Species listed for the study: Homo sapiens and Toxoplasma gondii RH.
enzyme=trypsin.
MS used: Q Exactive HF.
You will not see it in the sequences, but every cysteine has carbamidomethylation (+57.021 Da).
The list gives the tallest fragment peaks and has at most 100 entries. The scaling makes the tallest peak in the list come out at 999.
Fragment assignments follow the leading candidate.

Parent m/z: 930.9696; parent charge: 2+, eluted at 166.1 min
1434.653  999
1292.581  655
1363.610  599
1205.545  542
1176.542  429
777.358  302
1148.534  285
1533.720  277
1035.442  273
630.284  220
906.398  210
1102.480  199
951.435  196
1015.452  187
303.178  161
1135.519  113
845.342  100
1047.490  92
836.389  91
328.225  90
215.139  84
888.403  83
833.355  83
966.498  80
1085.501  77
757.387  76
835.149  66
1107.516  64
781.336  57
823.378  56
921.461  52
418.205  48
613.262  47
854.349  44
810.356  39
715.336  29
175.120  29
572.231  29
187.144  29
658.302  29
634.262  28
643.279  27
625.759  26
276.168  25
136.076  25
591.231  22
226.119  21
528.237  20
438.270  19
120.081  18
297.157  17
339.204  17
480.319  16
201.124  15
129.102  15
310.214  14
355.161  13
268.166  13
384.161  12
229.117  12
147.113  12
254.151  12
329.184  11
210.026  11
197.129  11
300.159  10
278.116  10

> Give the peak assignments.
175.120 = y_1 | 303.178 = y_2 | 418.205 = y_3 | 630.284 = y_5 | 777.358 = y_6 | 906.398 = y_7 | 1035.442 = y_8 | 1148.534 = y_9 | 1205.545 = y_10 | 1292.581 = y_11 | 1363.610 = y_12 | 1434.653 = y_13 | 1533.720 = y_14 | 215.139 = b_2 | 328.225 = b_3 | 613.262 = y_5-NH3 | 197.129 = b_2-H2O | 310.214 = b_3-H2O | 480.319 = b_5-H2O | 187.144 = a_2 | 300.159 = int. GLE | 329.184 = int. VAAS | 120.081 = imm F

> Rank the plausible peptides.
- TLLVAASGLEEFPDDQR (confident, 99%)

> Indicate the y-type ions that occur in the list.
y1, y2, y3, y5, y6, y7, y8, y9, y10, y11, y12, y13 and y14.

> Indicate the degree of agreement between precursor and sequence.
-1.0 ppm, based on a calculated m/z of 930.9705.